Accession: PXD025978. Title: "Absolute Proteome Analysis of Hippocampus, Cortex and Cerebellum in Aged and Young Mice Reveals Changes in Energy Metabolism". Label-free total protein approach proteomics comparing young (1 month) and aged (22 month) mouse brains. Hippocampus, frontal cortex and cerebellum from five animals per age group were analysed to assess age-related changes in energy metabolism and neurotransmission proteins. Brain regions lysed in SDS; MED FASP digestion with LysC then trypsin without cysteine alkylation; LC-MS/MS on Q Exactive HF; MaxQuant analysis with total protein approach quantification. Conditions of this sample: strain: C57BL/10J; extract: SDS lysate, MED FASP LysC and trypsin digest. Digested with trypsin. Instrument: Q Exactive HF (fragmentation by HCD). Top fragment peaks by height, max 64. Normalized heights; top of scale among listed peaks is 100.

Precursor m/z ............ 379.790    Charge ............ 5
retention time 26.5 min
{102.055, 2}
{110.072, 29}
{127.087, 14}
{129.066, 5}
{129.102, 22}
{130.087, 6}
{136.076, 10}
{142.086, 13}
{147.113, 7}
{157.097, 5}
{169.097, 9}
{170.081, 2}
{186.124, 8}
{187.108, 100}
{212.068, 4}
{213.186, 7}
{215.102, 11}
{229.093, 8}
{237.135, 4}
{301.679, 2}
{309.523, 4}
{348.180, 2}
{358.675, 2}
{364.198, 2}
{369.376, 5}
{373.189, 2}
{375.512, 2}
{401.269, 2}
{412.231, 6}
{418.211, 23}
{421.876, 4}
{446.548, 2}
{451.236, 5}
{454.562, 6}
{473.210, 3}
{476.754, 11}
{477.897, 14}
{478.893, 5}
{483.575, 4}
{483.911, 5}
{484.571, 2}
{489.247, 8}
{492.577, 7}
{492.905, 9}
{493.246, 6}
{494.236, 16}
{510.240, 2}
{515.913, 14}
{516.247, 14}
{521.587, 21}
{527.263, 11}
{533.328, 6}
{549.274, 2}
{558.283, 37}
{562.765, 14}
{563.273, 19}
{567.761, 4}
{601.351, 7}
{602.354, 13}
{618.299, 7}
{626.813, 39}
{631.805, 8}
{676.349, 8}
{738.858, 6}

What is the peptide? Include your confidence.
DVTNNVHYENYRSRK
P(correct): 0.99
Alternative assignments: none

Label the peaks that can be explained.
{"imm(E)": 102.06, "imm(H)": 110.07, "y1-H2O": 129.10, "y1-NH3": 130.09, "imm(Y)": 136.08, "y1": 147.11, "a2": 187.11, "b2": 215.10, "int NN": 229.09, "int VH": 237.14, "y6++": 412.23, "y9+++": 418.21, "y10+++": 451.24, "y7++": 476.75, "y11+++": 489.25, "y12+++": 527.26, "y8-H2O++": 549.27, "y8++": 558.28, "y9-NH3++": 618.30, "y9++": 626.81, "y10++": 676.35}

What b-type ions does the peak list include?
b2.

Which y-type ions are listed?
y1, y6, y7, y8, y9, y10, y11 and y12.

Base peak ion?
That peak, m/z 187.108, is a2: the first 2 residues (DV), charge 1+, minus CO.

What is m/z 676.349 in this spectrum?
It is y10++ at m/z 676.349: the last 10 residues (VHYENYRSRK), charge 2+.